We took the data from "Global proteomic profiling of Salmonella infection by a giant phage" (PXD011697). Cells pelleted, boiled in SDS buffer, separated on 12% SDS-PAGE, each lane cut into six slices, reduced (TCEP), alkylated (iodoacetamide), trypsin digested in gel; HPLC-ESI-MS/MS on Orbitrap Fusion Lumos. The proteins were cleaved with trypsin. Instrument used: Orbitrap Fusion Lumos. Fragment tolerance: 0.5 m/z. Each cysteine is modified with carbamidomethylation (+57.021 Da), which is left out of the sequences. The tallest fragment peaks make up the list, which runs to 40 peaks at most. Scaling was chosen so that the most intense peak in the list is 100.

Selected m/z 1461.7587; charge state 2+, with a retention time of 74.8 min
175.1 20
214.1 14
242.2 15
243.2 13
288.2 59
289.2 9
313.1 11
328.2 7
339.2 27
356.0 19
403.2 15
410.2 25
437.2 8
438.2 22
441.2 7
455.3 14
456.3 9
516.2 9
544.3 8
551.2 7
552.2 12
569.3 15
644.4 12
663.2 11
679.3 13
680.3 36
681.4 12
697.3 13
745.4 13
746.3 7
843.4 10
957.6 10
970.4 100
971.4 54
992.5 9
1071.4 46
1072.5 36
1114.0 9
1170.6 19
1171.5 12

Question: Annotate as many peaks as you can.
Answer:
175.1 → y1 +R
288.2 → y2 +L
403.2 → y3 +D
516.2 → y4 +I
644.4 → y5 +Q
745.4 → y6 +T
970.4 → y8 +PQ
1071.4 → y9 +T
1170.6 → y10 +V
957.6 → y18^2
1114.0 → y21^2 +PNT
242.2 → b2 +QL
356.0 → b3 +N
455.3 → b4 +V
569.3 → b5 +N
697.3 → b6 +Q
339.2 → b3-NH3
437.2 → b4-H2O
438.2 → b4-NH3
551.2 → b5-H2O
552.2 → b5-NH3
679.3 → b6-H2O
680.3 → b6-NH3
992.5 → b9-NH3
214.1 → a2
328.2 → a3
681.4 → b6-NH3 M+1
746.3 → y6 M+1
971.4 → y8 M+1
1072.5 → y9 M+1
1171.5 → y10 M+1

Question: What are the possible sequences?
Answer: QLNVNQPNTPFGGGQTVVTPQTQIDLR, 99%

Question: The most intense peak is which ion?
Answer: That's y8 at m/z 970.4, in other words the last 8 residues (PQTQIDLR), charge 1+.

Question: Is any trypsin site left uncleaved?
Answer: None present.